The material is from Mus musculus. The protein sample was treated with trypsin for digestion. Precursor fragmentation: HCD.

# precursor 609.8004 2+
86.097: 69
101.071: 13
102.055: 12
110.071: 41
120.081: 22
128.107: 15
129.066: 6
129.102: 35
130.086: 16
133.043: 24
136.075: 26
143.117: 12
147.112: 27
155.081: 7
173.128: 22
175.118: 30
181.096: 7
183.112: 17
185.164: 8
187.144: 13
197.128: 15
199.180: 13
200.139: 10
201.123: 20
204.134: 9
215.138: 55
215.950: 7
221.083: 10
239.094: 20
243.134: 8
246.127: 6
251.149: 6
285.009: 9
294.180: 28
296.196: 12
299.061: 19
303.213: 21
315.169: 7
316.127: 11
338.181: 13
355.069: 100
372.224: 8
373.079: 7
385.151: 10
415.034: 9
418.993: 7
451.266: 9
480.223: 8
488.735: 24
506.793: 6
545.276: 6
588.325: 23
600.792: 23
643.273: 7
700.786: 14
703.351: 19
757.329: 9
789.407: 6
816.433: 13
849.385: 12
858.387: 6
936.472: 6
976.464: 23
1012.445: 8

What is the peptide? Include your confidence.
EIC[Carbamidomethyl]LDHLYR (99%)

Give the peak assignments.
86.097 -> Imm-L/I; 215.138 -> a2; 110.071 -> Imm-H; 175.118 -> y1; 136.075 -> Imm-Y; 488.735 -> y7²⁺; 133.043 -> Imm-C(cam); 600.792 -> parent-H2O²⁺; 976.464 -> y7; 588.325 -> y4; 703.351 -> y5; 816.433 -> y6; 338.181 -> y2; 102.055 -> a1; 385.151 -> b3-H2O; 451.266 -> y3; 480.223 -> y7-NH3²⁺; 243.134 -> b2; 545.276 -> y8²⁺

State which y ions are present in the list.
y1, y2, y3, y4, y5, y6, y7 and y8.

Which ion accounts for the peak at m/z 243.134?
m/z 243.134 represents b2, namely the first 2 residues (EI), charge 1+.

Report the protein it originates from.
Zinc finger CCCH-type antiviral protein 1 (Zc3hav1, Q3UPF5), residues 602 to 610.

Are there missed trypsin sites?
Zero.